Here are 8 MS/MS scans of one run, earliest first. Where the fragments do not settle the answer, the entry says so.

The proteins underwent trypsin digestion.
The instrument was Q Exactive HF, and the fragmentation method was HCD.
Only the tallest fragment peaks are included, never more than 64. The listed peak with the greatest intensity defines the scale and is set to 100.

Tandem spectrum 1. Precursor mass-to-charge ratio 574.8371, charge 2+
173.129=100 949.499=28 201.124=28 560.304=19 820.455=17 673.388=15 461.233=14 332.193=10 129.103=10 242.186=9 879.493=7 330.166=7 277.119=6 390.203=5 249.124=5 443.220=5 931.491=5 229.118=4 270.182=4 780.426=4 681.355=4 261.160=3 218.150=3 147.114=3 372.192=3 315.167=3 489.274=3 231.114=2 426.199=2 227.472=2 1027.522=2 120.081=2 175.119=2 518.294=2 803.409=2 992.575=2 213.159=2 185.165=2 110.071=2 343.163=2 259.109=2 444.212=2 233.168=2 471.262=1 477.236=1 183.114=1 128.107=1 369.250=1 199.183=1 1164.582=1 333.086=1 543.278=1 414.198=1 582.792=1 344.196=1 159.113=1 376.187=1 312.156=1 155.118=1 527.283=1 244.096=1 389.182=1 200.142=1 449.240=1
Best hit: [Carbamidomethyl]-VLVVYGGGSIK
Confidence in the match: 40%
Other possibilities: none
Fragment matches:
173.129=100[none] 949.499=28[none] 201.124=28[none] 560.304=19[none] 820.455=17[none] 673.388=15[none] 461.233=14[none] 332.193=10[none] 129.103=10[a1] 242.186=9[a2] 879.493=7[y9] 330.166=7[none] 277.119=6[none] 390.203=5[none] 249.124=5[none] 443.220=5[none] 931.491=5[none] 229.118=4[none] 270.182=4[b2] 780.426=4[y8] 681.355=4[y7] 261.160=3[none] 218.150=3[none] 147.114=3[y1] 372.192=3[none] 315.167=3[none] 489.274=3[none] 231.114=2[none] 426.199=2[none] 227.472=2[none] 1027.522=2[none] 120.081=2[none] 175.119=2[none] 518.294=2[y6] 803.409=2[none] 992.575=2[y10] 213.159=2[none] 185.165=2[none] 110.071=2[none] 343.163=2[none] 259.109=2[none] 444.212=2[none] 233.168=2[none] 471.262=1[none] 477.236=1[none] 183.114=1[none] 128.107=1[none] 369.250=1[b3] 199.183=1[none] 1164.582=1[none] 333.086=1[none] 543.278=1[none] 414.198=1[none] 582.792=1[none] 344.196=1[none] 159.113=1[none] 376.187=1[none] 312.156=1[none] 155.118=1[none] 527.283=1[none] 244.096=1[none] 389.182=1[none] 200.142=1[none] 449.240=1[none]

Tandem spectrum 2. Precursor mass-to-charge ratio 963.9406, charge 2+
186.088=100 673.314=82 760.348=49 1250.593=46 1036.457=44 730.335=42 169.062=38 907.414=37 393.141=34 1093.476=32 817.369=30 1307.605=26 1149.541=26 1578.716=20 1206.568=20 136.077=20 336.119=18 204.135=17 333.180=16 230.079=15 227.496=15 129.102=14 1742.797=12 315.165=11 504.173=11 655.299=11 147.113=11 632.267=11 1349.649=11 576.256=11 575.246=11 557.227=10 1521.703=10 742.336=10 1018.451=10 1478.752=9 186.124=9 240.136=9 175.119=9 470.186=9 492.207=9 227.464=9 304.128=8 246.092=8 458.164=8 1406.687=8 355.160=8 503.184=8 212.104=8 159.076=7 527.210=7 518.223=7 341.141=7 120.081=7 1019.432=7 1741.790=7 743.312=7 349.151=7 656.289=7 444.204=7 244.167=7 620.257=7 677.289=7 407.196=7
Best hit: GQYGD[Carbamidomethyl]VTIEFSPNEEGK
Confidence in the match: 40%
Other possibilities: none
Fragment matches:
186.088=100[b2] 673.314=82[y6] 760.348=49[y7] 1250.593=46[y11] 1036.457=44[y9] 730.335=42[none] 169.062=38[b2-NH3] 907.414=37[y8] 393.141=34[int. YGD[Carbamidomethyl]] 1093.476=32[none] 817.369=30[none] 1307.605=26[none] 1149.541=26[y10] 1578.716=20[y14] 1206.568=20[none] 136.077=20[imm(Y)] 336.119=18[none] 204.135=17[y2] 333.180=16[y3] 230.079=15[int. GD[Carbamidomethyl]] 227.496=15[none] 129.102=14[y1-H2O] 1742.797=12[y15 iso1] 315.165=11[y3-H2O] 504.173=11[none] 655.299=11[y6-H2O] 147.113=11[y1] 632.267=11[none] 1349.649=11[y12] 576.256=11[y5] 575.246=11[none] 557.227=10[none] 1521.703=10[y13] 742.336=10[y7-H2O] 1018.451=10[y9-H2O] 1478.752=9[none] 186.124=9[y2-H2O] 240.136=9[none] 175.119=9[none] 470.186=9[int. PNEE] 492.207=9[int. YGD[Carbamidomethyl]V] 227.464=9[none] 304.128=8[none] 246.092=8[none] 458.164=8[none] 1406.687=8[none] 355.160=8[none] 503.184=8[none] 212.104=8[int. PN] 159.076=7[none] 527.210=7[int. PNEEG] 518.223=7[none] 341.141=7[none] 120.081=7[imm(F)] 1019.432=7[y9-NH3] 1741.790=7[y15] 743.312=7[y7-NH3] 349.151=7[b3] 656.289=7[y6-NH3] 444.204=7[y4-H2O] 244.167=7[none] 620.257=7[none] 677.289=7[b6] 407.196=7[none]

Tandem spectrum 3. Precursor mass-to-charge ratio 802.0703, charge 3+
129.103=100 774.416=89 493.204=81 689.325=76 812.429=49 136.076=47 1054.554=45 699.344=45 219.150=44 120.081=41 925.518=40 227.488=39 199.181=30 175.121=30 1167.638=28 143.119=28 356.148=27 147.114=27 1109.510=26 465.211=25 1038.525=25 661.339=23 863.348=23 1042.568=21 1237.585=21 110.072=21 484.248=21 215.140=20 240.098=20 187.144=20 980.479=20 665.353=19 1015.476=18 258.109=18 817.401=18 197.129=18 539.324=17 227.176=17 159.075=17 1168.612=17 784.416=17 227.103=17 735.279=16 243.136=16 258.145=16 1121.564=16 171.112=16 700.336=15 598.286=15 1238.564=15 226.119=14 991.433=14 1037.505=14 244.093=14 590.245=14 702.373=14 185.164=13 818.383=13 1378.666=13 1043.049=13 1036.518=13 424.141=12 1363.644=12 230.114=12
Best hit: FVKPEESYEQLELLTGH[Carbamidomethyl]AEK
Confidence in the match: 60%
Other possibilities: FVKPEESYEQLELLTGHAE[Carbamidomethyl]K (10%)
Too few site-determining ions to place the modification firmly.
Fragment matches (best match):
129.103=100[y1-H2O] 774.416=89[none] 493.204=81[none] 689.325=76[none] 812.429=49[y7] 136.076=47[imm(Y)] 1054.554=45[y9] 699.344=45[y6] 219.150=44[a2] 120.081=41[imm(F)] 925.518=40[y8] 227.488=39[none] 199.181=30[none] 175.121=30[none] 1167.638=28[y10] 143.119=28[none] 356.148=27[int. PEE] 147.114=27[y1] 1109.510=26[b9] 465.211=25[none] 1038.525=25[none] 661.339=23[none] 863.348=23[none] 1042.568=21[none] 1237.585=21[b10] 110.072=21[imm(H)] 484.248=21[none] 215.140=20[none] 240.098=20[none] 187.144=20[none] 980.479=20[b8] 665.353=19[none] 1015.476=18[y17++] 258.109=18[none] 817.401=18[b7] 197.129=18[none] 539.324=17[none] 227.176=17[none] 159.075=17[none] 1168.612=17[none] 784.416=17[none] 227.103=17[none] 735.279=16[int. PEESYE] 243.136=16[none] 258.145=16[y2-H2O] 1121.564=16[none] 171.112=16[none] 700.336=15[none] 598.286=15[y5] 1238.564=15[none] 226.119=14[none] 991.433=14[none] 1037.505=14[none] 244.093=14[none] 590.245=14[none] 702.373=14[none] 185.164=13[none] 818.383=13[none] 1378.666=13[none] 1043.049=13[none] 1036.518=13[none] 424.141=12[none] 1363.644=12[none] 230.114=12[none]

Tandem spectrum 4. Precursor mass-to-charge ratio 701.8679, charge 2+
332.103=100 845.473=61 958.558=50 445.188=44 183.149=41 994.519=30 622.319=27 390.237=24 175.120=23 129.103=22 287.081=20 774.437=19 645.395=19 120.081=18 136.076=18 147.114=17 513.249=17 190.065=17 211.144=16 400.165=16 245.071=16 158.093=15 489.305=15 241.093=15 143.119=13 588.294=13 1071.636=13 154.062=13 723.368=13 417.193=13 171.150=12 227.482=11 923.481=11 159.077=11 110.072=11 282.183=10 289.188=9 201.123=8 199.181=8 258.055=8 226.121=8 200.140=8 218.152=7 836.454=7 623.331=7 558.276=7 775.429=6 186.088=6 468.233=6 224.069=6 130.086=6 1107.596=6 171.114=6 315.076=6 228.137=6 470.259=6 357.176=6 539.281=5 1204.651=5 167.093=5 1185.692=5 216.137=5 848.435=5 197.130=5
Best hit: [Carbamidomethyl]-C[Carbamidomethyl]NIIAEGVVTAAK
Confidence in the match: 90%
Other possibilities: none
Monoisotopic mass: 1401.7286 Da | Matched intensity: 49%
Fragment matches:
332.103=100[b2] 845.473=61[y9] 958.558=50[y10] 445.188=44[b3] 183.149=41[none] 994.519=30[none] 622.319=27[none] 390.237=24[y4] 175.120=23[none] 129.103=22[y1-H2O] 287.081=20[none] 774.437=19[y8] 645.395=19[y7] 120.081=18[none] 136.076=18[none] 147.114=17[y1] 513.249=17[none] 190.065=17[a1] 211.144=16[none] 400.165=16[none] 245.071=16[none] 158.093=15[none] 489.305=15[y5] 241.093=15[none] 143.119=13[none] 588.294=13[none] 1071.636=13[y11] 154.062=13[none] 723.368=13[none] 417.193=13[a3] 171.150=12[none] 227.482=11[none] 923.481=11[none] 159.077=11[none] 110.072=11[none] 282.183=10[none] 289.188=9[y3] 201.123=8[y2-NH3] 199.181=8[none] 258.055=8[none] 226.121=8[none] 200.140=8[y2-H2O] 218.152=7[y2] 836.454=7[none] 623.331=7[none] 558.276=7[b4] 775.429=6[none] 186.088=6[none] 468.233=6[none] 224.069=6[none] 130.086=6[y1-NH3] 1107.596=6[none] 171.114=6[none] 315.076=6[b2-NH3] 228.137=6[int. NI] 470.259=6[none] 357.176=6[int. AEGV] 539.281=5[none] 1204.651=5[none] 167.093=5[none] 1185.692=5[y12] 216.137=5[none] 848.435=5[none] 197.130=5[none]

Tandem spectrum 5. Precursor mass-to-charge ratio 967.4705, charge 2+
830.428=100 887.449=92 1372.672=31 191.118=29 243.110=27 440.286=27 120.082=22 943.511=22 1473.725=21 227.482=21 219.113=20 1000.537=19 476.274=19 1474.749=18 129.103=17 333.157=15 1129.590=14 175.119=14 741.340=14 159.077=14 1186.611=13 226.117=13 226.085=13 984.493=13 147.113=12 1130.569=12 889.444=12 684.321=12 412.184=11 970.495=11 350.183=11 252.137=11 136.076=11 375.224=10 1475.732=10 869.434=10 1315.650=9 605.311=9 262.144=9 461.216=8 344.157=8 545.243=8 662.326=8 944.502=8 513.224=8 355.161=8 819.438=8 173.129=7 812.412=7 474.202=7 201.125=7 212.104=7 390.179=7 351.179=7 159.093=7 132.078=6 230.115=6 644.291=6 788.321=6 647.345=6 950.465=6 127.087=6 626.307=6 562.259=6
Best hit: AFNQTGE[Carbamidomethyl]WLPQETLDK
Confidence in the match: 70%
Other possibilities: AFNQTGEWLPQE[Carbamidomethyl]TLDK (5%)
Too few site-determining ions to place the modification firmly.
Fragment matches (best match):
830.428=100[y7] 887.449=92[none] 1372.672=31[y11] 191.118=29[a2] 243.110=27[int. NQ] 440.286=27[none] 120.082=22[imm(F)] 943.511=22[y8] 1473.725=21[y12] 227.482=21[none] 219.113=20[b2] 1000.537=19[none] 476.274=19[y4] 1474.749=18[none] 129.103=17[y1-H2O] 333.157=15[b3] 1129.590=14[y9] 175.119=14[none] 741.340=14[none] 159.077=14[int. TG] 1186.611=13[none] 226.117=13[int. PQ] 226.085=13[none] 984.493=13[none] 147.113=12[y1] 1130.569=12[none] 889.444=12[none] 684.321=12[int. PQETLD] 412.184=11[none] 970.495=11[none] 350.183=11[none] 252.137=11[none] 136.076=11[none] 375.224=10[y3] 1475.732=10[none] 869.434=10[none] 1315.650=9[y10] 605.311=9[y5] 262.144=9[y2] 461.216=8[b4] 344.157=8[int. NQT] 545.243=8[b5-NH3] 662.326=8[none] 944.502=8[none] 513.224=8[none] 355.161=8[int. PQE] 819.438=8[none] 173.129=7[none] 812.412=7[y7-H2O] 474.202=7[none] 201.125=7[none] 212.104=7[int. QT-H2O] 390.179=7[int. FNQ] 351.179=7[none] 159.093=7[imm(W)] 132.078=6[none] 230.115=6[int. QT] 644.291=6[none] 788.321=6[b7-NH3] 647.345=6[none] 950.465=6[none] 127.087=6[none] 626.307=6[none] 562.259=6[b5]

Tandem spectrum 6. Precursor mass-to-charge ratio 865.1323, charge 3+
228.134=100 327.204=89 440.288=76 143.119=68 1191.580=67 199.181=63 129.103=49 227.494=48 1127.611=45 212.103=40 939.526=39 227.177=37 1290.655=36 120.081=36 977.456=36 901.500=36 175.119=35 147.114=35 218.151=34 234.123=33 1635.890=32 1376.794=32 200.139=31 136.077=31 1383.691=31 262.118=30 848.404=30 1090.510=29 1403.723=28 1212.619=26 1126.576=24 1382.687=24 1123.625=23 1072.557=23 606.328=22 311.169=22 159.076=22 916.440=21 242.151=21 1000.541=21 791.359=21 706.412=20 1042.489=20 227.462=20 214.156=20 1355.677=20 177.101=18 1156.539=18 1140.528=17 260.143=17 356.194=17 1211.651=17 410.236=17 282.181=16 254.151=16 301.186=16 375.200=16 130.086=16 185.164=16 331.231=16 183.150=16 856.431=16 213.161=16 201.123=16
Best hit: IIALTH[Carbamidomethyl]IGYNDNPNVDNDILLAK
Confidence in the match: 30%
Other possibilities: IIALTHIGYND[Carbamidomethyl]NPNVDNDILLAK (5%)
Too few site-determining ions to place the modification firmly.
Fragment matches (best match):
228.134=100[none] 327.204=89[none] 440.288=76[none] 143.119=68[none] 1191.580=67[none] 199.181=63[a2] 129.103=49[none] 227.494=48[none] 1127.611=45[none] 212.103=40[none] 939.526=39[none] 227.177=37[b2] 1290.655=36[none] 120.081=36[none] 977.456=36[none] 901.500=36[y8] 175.119=35[none] 147.114=35[y1] 218.151=34[y2] 234.123=33[none] 1635.890=32[none] 1376.794=32[none] 200.139=31[y2-H2O] 136.077=31[imm(Y)] 1383.691=31[b12 iso1] 262.118=30[none] 848.404=30[none] 1090.510=29[none] 1403.723=28[none] 1212.619=26[none] 1126.576=24[none] 1382.687=24[b12] 1123.625=23[none] 1072.557=23[none] 606.328=22[y11++] 311.169=22[none] 159.076=22[none] 916.440=21[none] 242.151=21[none] 1000.541=21[y9] 791.359=21[none] 706.412=20[b6] 1042.489=20[none] 227.462=20[none] 214.156=20[none] 1355.677=20[none] 177.101=18[none] 1156.539=18[none] 1140.528=17[none] 260.143=17[none] 356.194=17[none] 1211.651=17[y11] 410.236=17[none] 282.181=16[none] 254.151=16[none] 301.186=16[none] 375.200=16[none] 130.086=16[y1-NH3] 185.164=16[none] 331.231=16[y3] 183.150=16[none] 856.431=16[none] 213.161=16[none] 201.123=16[y2-NH3]

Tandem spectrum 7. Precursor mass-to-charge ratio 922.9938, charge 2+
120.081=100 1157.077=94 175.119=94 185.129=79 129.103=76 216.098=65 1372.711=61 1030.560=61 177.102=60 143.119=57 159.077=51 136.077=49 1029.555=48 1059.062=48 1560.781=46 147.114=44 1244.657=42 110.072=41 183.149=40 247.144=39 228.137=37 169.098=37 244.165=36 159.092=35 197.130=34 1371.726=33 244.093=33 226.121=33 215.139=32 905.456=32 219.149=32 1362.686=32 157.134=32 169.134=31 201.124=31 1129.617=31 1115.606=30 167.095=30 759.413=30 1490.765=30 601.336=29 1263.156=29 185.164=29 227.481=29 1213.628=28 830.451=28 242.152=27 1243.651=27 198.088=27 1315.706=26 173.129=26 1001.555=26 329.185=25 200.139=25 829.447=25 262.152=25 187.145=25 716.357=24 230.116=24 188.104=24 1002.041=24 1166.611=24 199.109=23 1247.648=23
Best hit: IAVGMGADVTVIDLSPER isolated at M+2
Confidence in the match: 90%
Other possibilities: none
Monoisotopic mass: 1841.9557 Da | Matched intensity: 21%
Fragment matches:
120.081=100[none] 1157.077=94[none] 175.119=94[y1] 185.129=79[b2] 129.103=76[none] 216.098=65[none] 1372.711=61[none] 1030.560=61[y9 iso1] 177.102=60[none] 143.119=57[none] 159.077=51[none] 136.077=49[none] 1029.555=48[y9] 1059.062=48[none] 1560.781=46[none] 147.114=44[none] 1244.657=42[y11 iso1] 110.072=41[none] 183.149=40[none] 247.144=39[none] 228.137=37[none] 169.098=37[none] 244.165=36[none] 159.092=35[none] 197.130=34[none] 1371.726=33[y13] 244.093=33[none] 226.121=33[none] 215.139=32[none] 905.456=32[none] 219.149=32[none] 1362.686=32[none] 157.134=32[a2] 169.134=31[none] 201.124=31[none] 1129.617=31[none] 1115.606=30[none] 167.095=30[none] 759.413=30[none] 1490.765=30[none] 601.336=29[y5] 1263.156=29[none] 185.164=29[none] 227.481=29[none] 1213.628=28[none] 830.451=28[y7 iso1] 242.152=27[none] 1243.651=27[y11] 198.088=27[none] 1315.706=26[none] 173.129=26[none] 1001.555=26[none] 329.185=25[none] 200.139=25[none] 829.447=25[y7] 262.152=25[none] 187.145=25[none] 716.357=24[y6] 230.116=24[none] 188.104=24[none] 1002.041=24[none] 1166.611=24[none] 199.109=23[none] 1247.648=23[none]

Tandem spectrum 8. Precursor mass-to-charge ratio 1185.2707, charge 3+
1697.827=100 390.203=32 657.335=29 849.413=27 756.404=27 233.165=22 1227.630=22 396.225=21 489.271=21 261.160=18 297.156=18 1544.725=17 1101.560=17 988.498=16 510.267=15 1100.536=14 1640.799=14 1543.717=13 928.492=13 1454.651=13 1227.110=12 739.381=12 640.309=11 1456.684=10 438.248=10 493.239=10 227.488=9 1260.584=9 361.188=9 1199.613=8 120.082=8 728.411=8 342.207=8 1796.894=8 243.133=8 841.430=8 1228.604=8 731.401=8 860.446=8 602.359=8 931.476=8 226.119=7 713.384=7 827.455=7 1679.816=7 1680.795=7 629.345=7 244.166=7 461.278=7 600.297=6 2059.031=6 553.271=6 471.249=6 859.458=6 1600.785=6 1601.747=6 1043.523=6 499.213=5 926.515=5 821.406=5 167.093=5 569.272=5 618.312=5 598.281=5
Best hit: FIEVLEEAGLPAGAVNFVPGSGAEVGDYLVDH[Carbamidomethyl]PK
Confidence in the match: 70%
Other possibilities: none
Fragment matches:
1697.827=100[y16] 390.203=32[b3] 657.335=29[none] 849.413=27[y16++] 756.404=27[none] 233.165=22[a2] 1227.630=22[none] 396.225=21[int. PAGAV] 489.271=21[b4] 261.160=18[b2] 297.156=18[int. PAGA] 1544.725=17[y14 iso1] 1101.560=17[none] 988.498=16[b9] 510.267=15[int. PAGAVN] 1100.536=14[y9] 1640.799=14[none] 1543.717=13[y14] 928.492=13[y7] 1454.651=13[none] 1227.110=12[y24++] 739.381=12[none] 640.309=11[none] 1456.684=10[y13] 438.248=10[y3] 493.239=10[none] 227.488=9[none] 1260.584=9[none] 361.188=9[int. VNF] 1199.613=8[y10] 120.082=8[imm(F)] 728.411=8[none] 342.207=8[none] 1796.894=8[y17] 243.133=8[int. IE] 841.430=8[none] 1228.604=8[none] 731.401=8[b6] 860.446=8[b7] 602.359=8[b5] 931.476=8[b8] 226.119=7[int. PAG] 713.384=7[b6-H2O] 827.455=7[none] 1679.816=7[y16-H2O] 1680.795=7[y16-NH3] 629.345=7[none] 244.166=7[y2] 461.278=7[a4] 600.297=6[y10++] 2059.031=6[none] 553.271=6[y4] 471.249=6[int. EVLE] 859.458=6[none] 1600.785=6[y15] 1601.747=6[none] 1043.523=6[y8] 499.213=5[int. PGSGAE] 926.515=5[none] 821.406=5[none] 167.093=5[none] 569.272=5[none] 618.312=5[none] 598.281=5[none]